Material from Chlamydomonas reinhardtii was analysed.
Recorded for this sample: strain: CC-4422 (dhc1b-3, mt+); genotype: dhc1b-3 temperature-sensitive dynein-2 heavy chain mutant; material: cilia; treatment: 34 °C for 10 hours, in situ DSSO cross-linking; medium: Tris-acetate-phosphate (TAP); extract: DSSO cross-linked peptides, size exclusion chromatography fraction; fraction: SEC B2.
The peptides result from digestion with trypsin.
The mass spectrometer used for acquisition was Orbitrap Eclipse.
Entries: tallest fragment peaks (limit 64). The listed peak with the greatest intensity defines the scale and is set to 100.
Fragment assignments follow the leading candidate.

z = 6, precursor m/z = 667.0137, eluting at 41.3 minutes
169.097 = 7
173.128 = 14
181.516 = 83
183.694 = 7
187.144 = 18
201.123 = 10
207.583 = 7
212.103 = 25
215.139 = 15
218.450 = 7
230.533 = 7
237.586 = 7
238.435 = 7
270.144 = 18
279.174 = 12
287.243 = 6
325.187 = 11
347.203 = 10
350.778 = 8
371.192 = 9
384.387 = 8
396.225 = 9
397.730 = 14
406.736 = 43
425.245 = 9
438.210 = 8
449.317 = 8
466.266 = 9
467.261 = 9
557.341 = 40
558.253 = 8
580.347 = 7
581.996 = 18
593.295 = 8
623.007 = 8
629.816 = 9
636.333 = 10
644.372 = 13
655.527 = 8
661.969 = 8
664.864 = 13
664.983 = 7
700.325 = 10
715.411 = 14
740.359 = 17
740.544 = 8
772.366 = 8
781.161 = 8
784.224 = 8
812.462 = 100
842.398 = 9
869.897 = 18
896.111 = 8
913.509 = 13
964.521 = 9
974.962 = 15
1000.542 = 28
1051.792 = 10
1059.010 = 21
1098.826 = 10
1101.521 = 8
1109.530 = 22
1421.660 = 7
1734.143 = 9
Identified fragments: [(347.203, "y3 +TAR"), (557.341, "y5 +PL"), (279.174, "y5²⁺"), (644.372, "y6 +S"), (715.411, "y7 +A"), (812.462, "y8 +P"), (406.736, "y8²⁺"), (913.509, "y9 +T"), (1000.542, "y10 +S"), (215.139, "b2 +TL"), (558.253, "b5 +NND"), (700.325, "b7 +AA"), (842.398, "b9 +AA"), (869.897, "b16²⁺"), (974.962, "b18²⁺ +PL"), (1059.010, "b20²⁺ +PA"), (1109.530, "b21²⁺ +T"), (397.730, "y8-H2O²⁺"), (187.144, "a2"), (169.097, "int. PA"), (173.128, "int. LS-CO"), (201.123, "int. LS"), (212.103, "int. PGG"), (270.144, "int. PAT"), (325.187, "int. PGGI"), (396.225, "int. PGGIA"), (466.266, "int. PASPL"), (467.261, "int. PGGIAA")]
First choice: TLNNDAAAAM[Oxidation]SQYNTRPLPATPGGIAALSISTPASPLTAR
Posterior probability: 90%
PTMs: oxidation on M10
Formula: C171H282N50O58S
Calculated monoisotopic mass: 3996.0375 Da
Share of listed intensity explained: 58%
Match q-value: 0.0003
Species: Chlamydomonas reinhardtii
Observed mass: 3996.039 Da
Order not shown by the fragments: T1-L2, N3-D5, M10-R16, P17-L18, P19-A20, P22-I30, P36-L37, T38-R40